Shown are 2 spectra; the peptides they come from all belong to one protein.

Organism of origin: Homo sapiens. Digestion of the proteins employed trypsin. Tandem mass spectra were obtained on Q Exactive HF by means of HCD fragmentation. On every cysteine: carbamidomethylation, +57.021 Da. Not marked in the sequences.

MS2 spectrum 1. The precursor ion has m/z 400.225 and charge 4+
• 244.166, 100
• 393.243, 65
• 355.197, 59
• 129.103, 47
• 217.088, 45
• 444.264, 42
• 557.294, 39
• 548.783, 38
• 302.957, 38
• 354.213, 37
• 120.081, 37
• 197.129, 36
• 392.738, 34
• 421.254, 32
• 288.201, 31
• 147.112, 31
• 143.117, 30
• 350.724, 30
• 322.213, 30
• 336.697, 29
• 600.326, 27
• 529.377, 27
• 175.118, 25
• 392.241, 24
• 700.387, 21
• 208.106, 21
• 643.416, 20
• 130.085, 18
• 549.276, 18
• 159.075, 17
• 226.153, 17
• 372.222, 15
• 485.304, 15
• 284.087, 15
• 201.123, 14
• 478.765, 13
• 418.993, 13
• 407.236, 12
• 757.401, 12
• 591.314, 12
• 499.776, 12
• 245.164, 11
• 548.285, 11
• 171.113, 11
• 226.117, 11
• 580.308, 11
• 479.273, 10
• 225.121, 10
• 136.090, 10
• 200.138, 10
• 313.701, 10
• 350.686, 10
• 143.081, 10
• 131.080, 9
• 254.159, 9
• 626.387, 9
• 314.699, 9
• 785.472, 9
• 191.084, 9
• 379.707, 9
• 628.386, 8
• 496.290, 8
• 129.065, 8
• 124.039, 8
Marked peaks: 147.112 y1 +K; 244.166 y2 +P; 372.222 y3 +Q; 485.304 y4 +I; 600.326 y5 +D; 254.159 b2 +RP; 496.290 b4 +KN; 700.387 b6 +FG; 407.236 b7(2+) +I; 499.776 b9(2+) +GQ; 557.294 b10(2+) +D; 129.103 y1-H2O; 130.085 y1-NH3; 226.153 y2-H2O; 354.213 y3-H2O; 355.197 y3-NH3; 479.273 b4-NH3; 548.285 b10-H2O(2+); 548.783 b10-NH3(2+); 120.081 immonium F
First choice: RPKNFGIGQDIQPK
Reliability: 99%

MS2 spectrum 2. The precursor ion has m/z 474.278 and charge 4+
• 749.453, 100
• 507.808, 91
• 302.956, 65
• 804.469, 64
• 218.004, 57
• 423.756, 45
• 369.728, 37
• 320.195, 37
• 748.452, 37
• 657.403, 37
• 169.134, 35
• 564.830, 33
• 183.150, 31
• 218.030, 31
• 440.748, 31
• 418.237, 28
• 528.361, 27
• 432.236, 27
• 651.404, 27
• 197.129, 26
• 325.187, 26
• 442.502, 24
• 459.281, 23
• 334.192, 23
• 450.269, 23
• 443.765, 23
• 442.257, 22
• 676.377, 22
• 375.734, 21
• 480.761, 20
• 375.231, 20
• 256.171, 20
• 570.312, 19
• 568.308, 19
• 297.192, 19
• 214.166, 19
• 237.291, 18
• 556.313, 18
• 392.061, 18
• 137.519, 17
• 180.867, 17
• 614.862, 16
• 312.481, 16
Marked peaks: 528.361 y4; 657.403 y5 +E; 804.469 y6 +F; 459.281 y7(2+) +L; 507.808 y8(2+) +P; 564.830 y9(2+) +N; 568.308 b5; 334.192 b6(2+) +V; 440.748 b8(2+) +VN; 256.171 y4-NH3(2+); 556.313 y9-NH3(2+); 325.187 b6-H2O(2+); 432.236 b8-NH3(2+); 480.761 b9-NH3(2+)
First choice: [Gln->pyro-Glu]-QEAKKVVNPLFEKRPK
Reliability: 99%

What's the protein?
Large ribosomal subunit protein eL8 (RPL7A, P62424).

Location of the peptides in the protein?
QEAKKVVNPLFEKRPK (22-37), RPKNFGIGQDIQPK (35-48).

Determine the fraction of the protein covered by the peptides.
The covered part amounts to 27 of 266 residues (10%).